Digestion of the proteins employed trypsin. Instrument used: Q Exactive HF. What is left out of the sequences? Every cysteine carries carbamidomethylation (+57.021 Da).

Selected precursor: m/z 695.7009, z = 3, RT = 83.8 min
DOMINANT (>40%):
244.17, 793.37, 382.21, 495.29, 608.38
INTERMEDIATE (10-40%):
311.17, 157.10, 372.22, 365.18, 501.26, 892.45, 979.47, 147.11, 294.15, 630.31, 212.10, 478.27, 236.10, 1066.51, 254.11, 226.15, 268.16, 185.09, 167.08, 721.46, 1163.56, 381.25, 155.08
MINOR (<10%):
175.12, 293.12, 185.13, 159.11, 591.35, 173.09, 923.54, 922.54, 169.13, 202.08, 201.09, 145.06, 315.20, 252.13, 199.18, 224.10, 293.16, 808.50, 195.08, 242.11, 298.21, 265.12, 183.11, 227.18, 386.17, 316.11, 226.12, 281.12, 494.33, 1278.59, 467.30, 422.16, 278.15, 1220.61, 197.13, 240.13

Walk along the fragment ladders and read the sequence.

Neutral mass 2084.081 Da (precursor m/z 695.7009, 3+).

With water plus a proton (19.018) as the starting point, the y ladder from the C-terminus reads:
y1 147.11: +128.09 = K
y2 244.17: +97.06 = P
y3 315.20: +71.03 = A
y4 372.22: +57.02 = G
y5 501.26: +129.04 = E
y6 630.31: +129.05 = E
y7 793.37: +163.06 = Y
y8 892.45: +99.08 = V
y9 979.47: +87.02 = S
y10 1066.51: +87.04 = S
y11 1163.56: +97.05 = P
How far from the last y ion to MH+? 921.53 = residues not identified by this step

b series, read from the N-terminus, starting from a proton (1.007):
b2 212.10: +211.09 = a mass that would fit N + P
b3 311.17: +99.07 = V
b4 382.21: +71.04 = A
b5 495.29: +113.08 = L/I
b6 608.38: +113.09 = L/I
b7 721.46: +113.08 = L/I
b8 808.50: +87.04 = S
b? 922.54: +114.04 = a gap consistent with N, or G + G

Partial sequence: <211.09>VALLLS<114.04>PSSVYEEGAPK. Any L could be I.

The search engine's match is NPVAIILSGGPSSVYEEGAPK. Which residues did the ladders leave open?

NP weighs 211.096, for the gap of 211.09.
GG weighs 114.043, for the gap of 114.04.
Whole peptide: calculated 2084.079 Da, measured 2084.081.

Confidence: almost certain, 99%
Peak labels: 147.11 (y1), 244.17 (y2), 315.20 (y3), 372.22 (y4), 501.26 (y5), 630.31 (y6), 793.37 (y7), 892.45 (y8), 979.47 (y9), 1066.51 (y10), 1163.56 (y11), 212.10 (b2), 311.17 (b3), 382.21 (b4), 495.29 (b5), 608.38 (b6), 721.46 (b7), 808.50 (b8), 922.54 (b10), 226.15 (y2-H2O), 195.08 (b2-NH3), 293.16 (b3-H2O), 294.15 (b3-NH3), 365.18 (b4-NH3), 478.27 (b5-NH3), 591.35 (b6-NH3), 467.30 (a5), 145.06 (internal SG), 155.08 (internal GP), 157.10 (internal PS-CO), 167.08 (internal PS-H2O), 169.13 (internal PV-CO), 185.09 (internal PS), 185.13 (internal AI), 197.13 (internal PV), 199.18 (internal II-CO), 202.08 (internal SGG), 224.10 (internal GPS-H2O), 226.12 (internal GAP), 227.18 (internal II), 242.11 (internal GPS), 268.16 (internal PVA), 298.21 (internal AII), 316.11 (internal EEG), 381.25 (internal PVAI), 422.16 (internal YEE), 494.33 (internal PVAII), 923.54 (b10 M+1)